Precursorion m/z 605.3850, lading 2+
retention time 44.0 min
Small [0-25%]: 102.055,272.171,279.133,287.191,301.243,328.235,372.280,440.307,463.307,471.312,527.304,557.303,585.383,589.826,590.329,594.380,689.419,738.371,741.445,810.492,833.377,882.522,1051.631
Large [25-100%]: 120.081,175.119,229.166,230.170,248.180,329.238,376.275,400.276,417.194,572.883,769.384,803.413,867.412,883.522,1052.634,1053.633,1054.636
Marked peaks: immonium F (120.081) | whole tag (230.170) | b1 (287.191) | a2 (372.280) | y1 (376.275) | b2 (400.276) | y2 (463.307) | y5 (810.492)
Peptide matches:
- [+229.1629]-GLSLFSK[+229.1629] [0.95]
Mods: a TMT 6/10/11-plex tag on the N-terminus and a TMT 6/10/11-plex tag on K7
Matched intensity: 26%
Bonds covered: 4 of 6
Neutral mass: 1208.755 Da
Likely co-fragmented peptide: [+229.1629]-VAAFAFK[+229.1629] [z=2] - b3 (471.312) | y3 (594.380) | b5 (689.419) | y4 (741.445) | y6 (883.522)

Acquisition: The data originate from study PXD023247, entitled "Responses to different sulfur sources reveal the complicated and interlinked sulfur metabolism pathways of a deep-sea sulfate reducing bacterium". The sample comes from Oceanidesulfovibrio marinus. Sample details: run type: fraction series; strain: CS1; material: cells. Cleaved with trypsin. Mass spectrometer: Q Exactive Plus. Fragmentation method: HCD.